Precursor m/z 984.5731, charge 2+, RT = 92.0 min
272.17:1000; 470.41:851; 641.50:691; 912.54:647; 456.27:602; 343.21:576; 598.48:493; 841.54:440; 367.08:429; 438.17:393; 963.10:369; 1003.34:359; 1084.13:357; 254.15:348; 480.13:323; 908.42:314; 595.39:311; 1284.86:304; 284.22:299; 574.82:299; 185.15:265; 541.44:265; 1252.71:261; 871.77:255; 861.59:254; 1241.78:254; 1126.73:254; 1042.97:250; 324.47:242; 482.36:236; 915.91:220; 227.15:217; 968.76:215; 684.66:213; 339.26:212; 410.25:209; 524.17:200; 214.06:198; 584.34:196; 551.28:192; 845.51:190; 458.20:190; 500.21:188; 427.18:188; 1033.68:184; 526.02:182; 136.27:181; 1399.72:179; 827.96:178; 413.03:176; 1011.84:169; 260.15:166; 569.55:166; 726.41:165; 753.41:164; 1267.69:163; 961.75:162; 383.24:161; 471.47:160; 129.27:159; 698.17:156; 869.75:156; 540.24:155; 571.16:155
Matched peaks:
272.17: b_3
470.41: y_4
641.50: y_5
912.54: y_8
456.27: b_5
841.54: y_7
254.15: b_3-H2O
1284.86: y_12
185.15: b_2
541.44: a_6
1126.73: y_10
551.28: b_6-H2O
1399.72: y_13
260.15: y_2
1267.69: y_12-NH3
471.47: y_4 isotope
What it could be:
1. LASIALDGTDVASIK(carb)PLLK | probable, 90%
PTMs: carbamylation on K15 | Precursor mass error: +0.7 ppm | Cleavages seen: 11 of 18 | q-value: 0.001 | Protein: Large ribosomal subunit protein uL10 (rplJ, A9W8N6) | Protein positions: 57-75 | Order not shown by the fragments: L1-A2, I4-A5, G8-T9, D10-V11, S13-I14, P16-L17, L18-K19

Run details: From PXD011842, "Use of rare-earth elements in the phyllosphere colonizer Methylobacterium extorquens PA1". The sample was obtained from Methylorubrum extorquens PA1. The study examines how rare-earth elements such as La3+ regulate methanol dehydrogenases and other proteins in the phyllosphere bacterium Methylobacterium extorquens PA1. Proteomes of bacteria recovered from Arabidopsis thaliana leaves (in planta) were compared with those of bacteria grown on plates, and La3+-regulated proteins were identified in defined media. Experimental condition: strain: PA1; material: bacterial cells. Proteins were cut into peptides with trypsin. The peptide ions were fragmented by HCD; the mass spectrometer was Orbitrap Fusion. Fragment m/z values are accurate only to about 0.5.